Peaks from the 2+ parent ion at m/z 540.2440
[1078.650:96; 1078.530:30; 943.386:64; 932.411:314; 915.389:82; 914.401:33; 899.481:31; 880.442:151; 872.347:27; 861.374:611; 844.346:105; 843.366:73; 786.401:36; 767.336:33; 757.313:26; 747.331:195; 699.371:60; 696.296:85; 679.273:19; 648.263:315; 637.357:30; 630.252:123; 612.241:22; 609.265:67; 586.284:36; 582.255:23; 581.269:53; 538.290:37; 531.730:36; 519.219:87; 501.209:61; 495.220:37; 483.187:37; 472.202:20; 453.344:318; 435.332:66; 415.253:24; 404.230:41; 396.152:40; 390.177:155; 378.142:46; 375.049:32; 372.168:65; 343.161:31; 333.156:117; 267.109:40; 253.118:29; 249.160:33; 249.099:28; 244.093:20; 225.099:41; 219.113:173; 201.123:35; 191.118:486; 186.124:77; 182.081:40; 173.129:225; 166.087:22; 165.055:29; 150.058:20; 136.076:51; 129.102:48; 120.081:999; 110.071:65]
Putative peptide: FANVEEHSF 0.99
PTMs: none
Formula: C49H66N12O16
Mass error: +1.4 ppm
Share of listed intensity explained: 69%
Protein: RNA-binding protein 6 (RBM6, P78332)
Taxon: Homo sapiens
Neutral mass: 1078.473 Da
Peak assignments:
120.081: F immonium
861.374: y7
191.118: a2
648.263: y5
932.411: y8
747.331: y6
219.113: b2
390.177: y3
630.252: y5-H2O
333.156: b3
844.346: y7-NH3
519.219: y4
915.389: y8-NH3
843.366: y7-H2O
110.071: H immonium
372.168: y3-H2O
501.209: y4-H2O
378.142: EEH-H2O internal
225.099: HS internal
267.109: EH internal
396.152: EEH internal
495.220: VEEH internal
483.187: EEHS internal
531.730: p-NH3++
914.401: b8
343.161: NVE internal
253.118: y2
249.099: EH-H2O internal
166.087: y1
472.202: NVEE internal
Another precursor seems to contribute: TVDQVKDLY [z=2] - y1 182.081, b2 201.123, y4 538.290, y5 637.357, b7 786.401, y7 880.442, b8 899.481

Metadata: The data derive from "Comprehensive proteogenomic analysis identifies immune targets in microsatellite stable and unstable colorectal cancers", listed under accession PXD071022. This one is from Homo sapiens. Recorded for this sample: material: primary tumor tissue (rectum); clinical group: rectum adenocarcinoma; extract: HLA class I peptides (W6/32 immunoprecipitation). Digestion: none; peptides measured without protease treatment. Data acquired on Orbitrap Ascend.